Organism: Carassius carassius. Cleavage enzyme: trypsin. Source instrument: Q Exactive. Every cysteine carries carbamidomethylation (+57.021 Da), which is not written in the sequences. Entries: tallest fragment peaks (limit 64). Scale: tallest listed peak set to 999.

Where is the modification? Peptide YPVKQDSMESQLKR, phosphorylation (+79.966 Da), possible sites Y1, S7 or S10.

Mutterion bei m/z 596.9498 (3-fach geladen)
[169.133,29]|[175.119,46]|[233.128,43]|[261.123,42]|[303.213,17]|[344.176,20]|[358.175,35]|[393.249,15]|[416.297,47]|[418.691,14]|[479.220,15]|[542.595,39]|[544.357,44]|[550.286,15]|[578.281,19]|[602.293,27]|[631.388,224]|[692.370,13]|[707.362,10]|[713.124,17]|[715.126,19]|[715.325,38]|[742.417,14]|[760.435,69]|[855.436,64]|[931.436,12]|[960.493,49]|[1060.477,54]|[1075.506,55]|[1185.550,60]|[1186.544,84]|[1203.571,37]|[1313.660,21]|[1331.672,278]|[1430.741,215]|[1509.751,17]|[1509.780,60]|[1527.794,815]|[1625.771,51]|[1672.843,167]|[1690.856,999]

S7, not S10, is consistent with y5 at 631.388 and y6 at 760.435. Take b2 at 261.123, y11 2+ at 715.325 and y13 at 1625.771: this evidence fits S7 and not Y1. YPVKQDS[Phospho]MESQLKR, modified at S7.

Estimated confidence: very high
Identified fragments:
175.12  y1
233.13  a2
261.12  b2
303.21  y2
416.30  y3
542.60  y13 3+
544.36  y4
602.29  y10-H3PO4 2+
631.39  y5
715.33  y11 2+
742.42  y6-H2O
760.44  y6
931.44  b8-H3PO4
960.49  y8-H3PO4
1060.48  b9-H3PO4
1203.57  y10-H3PO4
1331.67  y11-H3PO4
1430.74  y12-H3PO4
1527.79  y13-H3PO4
1625.77  y13